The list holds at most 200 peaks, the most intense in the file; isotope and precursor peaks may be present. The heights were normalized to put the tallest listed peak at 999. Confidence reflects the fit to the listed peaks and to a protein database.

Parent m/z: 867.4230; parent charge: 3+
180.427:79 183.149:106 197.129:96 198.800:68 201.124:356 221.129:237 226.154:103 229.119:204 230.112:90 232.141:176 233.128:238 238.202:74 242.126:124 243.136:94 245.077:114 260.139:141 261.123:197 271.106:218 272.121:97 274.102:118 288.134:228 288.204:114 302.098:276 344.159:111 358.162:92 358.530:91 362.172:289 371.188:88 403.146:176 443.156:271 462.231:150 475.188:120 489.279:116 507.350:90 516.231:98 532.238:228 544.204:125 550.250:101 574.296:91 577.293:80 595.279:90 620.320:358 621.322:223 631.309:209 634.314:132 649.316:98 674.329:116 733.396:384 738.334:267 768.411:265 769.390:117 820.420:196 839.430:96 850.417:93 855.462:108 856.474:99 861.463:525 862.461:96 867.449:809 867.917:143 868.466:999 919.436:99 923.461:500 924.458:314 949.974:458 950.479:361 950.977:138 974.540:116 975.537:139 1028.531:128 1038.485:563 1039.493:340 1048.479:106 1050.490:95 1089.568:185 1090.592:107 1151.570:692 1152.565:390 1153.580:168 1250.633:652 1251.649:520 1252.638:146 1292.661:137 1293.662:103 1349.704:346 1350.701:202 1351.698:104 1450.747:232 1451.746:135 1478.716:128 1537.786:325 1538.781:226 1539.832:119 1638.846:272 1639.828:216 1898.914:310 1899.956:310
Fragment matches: 232.141 [y2], 462.231 [y4], 738.334 [y6], 923.461 [y7], 1038.485 [y8], 1151.570 [y9], 1250.633 [y10], 1349.704 [y11], 1450.747 [y12], 1537.786 [y13], 769.390 [y13(2+)], 1638.846 [y14], 949.974 [y16(2+)], 288.134 [b2], 344.159 [y3-NH3], 260.139 [a2], 274.102 [int TGD], 302.098 [int GDE], 358.162 [int DEL], 362.172 [int PYT], 403.146 [int TGDE], 550.250 [int PYTST], 649.316 [int PYTSTV], 924.458 [y7 M+1], 950.479 [y16(2+) M+1], 950.977 [y16(2+) M+2], 1039.493 [y8 M+1], 1152.565 [y9 M+1], 1350.701 [y11 M+1], 1351.698 [y11 M+2], 1451.746 [y12 M+1], 1538.781 [y13 M+1]
Candidate: WTGDELPYTSTVVIDK(cam)FETEGR
Match probability: 0.75
Lower-ranked matches: none in contention

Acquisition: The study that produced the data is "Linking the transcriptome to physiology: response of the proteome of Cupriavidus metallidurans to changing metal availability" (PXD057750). Sample origin: Cupriavidus metallidurans CH34. Conditions of this sample: medium: Tris-buffered mineral salt medium with sodium gluconate. Proteins were digested with trypsin. Measured on Orbitrap Exploris 480 (HCD).